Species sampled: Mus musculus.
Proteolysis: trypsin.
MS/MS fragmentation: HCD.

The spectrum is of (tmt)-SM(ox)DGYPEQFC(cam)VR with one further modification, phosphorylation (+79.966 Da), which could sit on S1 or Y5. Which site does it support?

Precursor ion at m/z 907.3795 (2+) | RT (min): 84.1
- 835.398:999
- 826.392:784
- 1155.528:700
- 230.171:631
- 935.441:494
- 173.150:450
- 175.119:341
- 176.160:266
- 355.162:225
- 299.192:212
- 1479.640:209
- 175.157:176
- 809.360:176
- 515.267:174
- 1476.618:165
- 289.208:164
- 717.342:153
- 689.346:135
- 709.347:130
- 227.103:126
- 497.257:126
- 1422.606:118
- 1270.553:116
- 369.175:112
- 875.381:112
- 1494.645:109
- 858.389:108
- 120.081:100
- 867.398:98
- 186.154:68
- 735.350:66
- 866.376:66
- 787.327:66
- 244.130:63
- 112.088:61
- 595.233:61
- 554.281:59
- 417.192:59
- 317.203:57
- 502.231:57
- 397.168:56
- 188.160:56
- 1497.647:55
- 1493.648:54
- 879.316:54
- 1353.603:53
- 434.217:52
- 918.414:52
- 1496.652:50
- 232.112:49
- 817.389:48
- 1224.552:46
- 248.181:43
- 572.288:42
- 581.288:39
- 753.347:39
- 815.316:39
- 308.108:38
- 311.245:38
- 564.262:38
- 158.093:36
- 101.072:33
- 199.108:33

The modification sits at S1, so the peptide is (tmt)-S(ph)M(ox)DGYPEQFC(cam)VR. The modification must be on S1, not on Y5, to fit b1 at 397.168, y9 at 1155.528 and y10 at 1270.553.

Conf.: 99%
Fragment assignments: 101.07 -> immonium Q, 112.09 -> immonium R-NH3, 120.08 -> immonium F, 158.09 -> y1-NH3, 175.12 -> y1, 230.17 -> intact tag, 355.16 -> int. PEQ, 369.18 -> a1, 397.17 -> b1, 417.19 -> y3-NH3, 434.22 -> y3, 502.23 -> int. PEQF, 564.26 -> y4-NH3, 581.29 -> y4, 595.23 -> b3-CH4SO, 709.35 -> y5, 815.32 -> b5-CH4SO, 858.39 -> precursor-H3PO4²⁺, 875.38 -> precursor-CH4SO²⁺, 879.32 -> b5, 918.41 -> y7-NH3, 935.44 -> y7, 1155.53 -> y9, 1270.55 -> y10